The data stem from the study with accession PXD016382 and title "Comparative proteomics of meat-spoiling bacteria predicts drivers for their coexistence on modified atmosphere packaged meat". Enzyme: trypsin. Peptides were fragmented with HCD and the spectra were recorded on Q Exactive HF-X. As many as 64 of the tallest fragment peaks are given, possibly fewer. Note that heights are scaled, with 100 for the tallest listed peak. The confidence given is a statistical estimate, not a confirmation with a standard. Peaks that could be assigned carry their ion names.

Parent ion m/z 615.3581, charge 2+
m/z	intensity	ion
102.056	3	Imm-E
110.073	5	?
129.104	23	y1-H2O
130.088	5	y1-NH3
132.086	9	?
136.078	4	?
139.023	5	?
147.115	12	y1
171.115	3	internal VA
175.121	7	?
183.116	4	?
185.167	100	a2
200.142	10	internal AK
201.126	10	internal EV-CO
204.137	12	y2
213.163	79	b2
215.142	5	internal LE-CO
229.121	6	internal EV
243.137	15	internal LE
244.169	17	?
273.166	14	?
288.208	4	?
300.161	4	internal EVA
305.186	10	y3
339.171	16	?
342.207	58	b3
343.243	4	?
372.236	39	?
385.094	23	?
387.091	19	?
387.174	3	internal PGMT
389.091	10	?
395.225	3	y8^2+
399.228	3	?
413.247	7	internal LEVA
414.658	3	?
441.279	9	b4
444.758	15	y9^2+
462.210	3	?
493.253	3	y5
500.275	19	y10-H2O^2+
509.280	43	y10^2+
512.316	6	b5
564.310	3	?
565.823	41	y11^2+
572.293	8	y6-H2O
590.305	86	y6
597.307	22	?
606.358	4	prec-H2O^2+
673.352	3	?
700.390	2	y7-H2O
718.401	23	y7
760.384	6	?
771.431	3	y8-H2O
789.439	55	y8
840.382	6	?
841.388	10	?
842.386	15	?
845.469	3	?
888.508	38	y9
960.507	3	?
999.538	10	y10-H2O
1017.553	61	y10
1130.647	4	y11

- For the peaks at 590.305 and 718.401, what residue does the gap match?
  Subtraction gives 128.096, which matches the residue mass of lysine (K) (128.095).

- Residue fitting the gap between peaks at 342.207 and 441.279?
  The observed gap, 99.072, agrees with the residue mass of valine (V), 99.068.

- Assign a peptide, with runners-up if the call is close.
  {"VLEVAKPGMTGK": "almost certain, 99%"}

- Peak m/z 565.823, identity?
  The signal at m/z 565.823 is annotated y11^2+: the last 11 residues (LEVAKPGMTGK), charge 2+.

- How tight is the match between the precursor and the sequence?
  Theoretical m/z = 615.3497, thus error = +13.6 ppm.

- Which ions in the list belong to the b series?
  b2, b3, b4 and b5.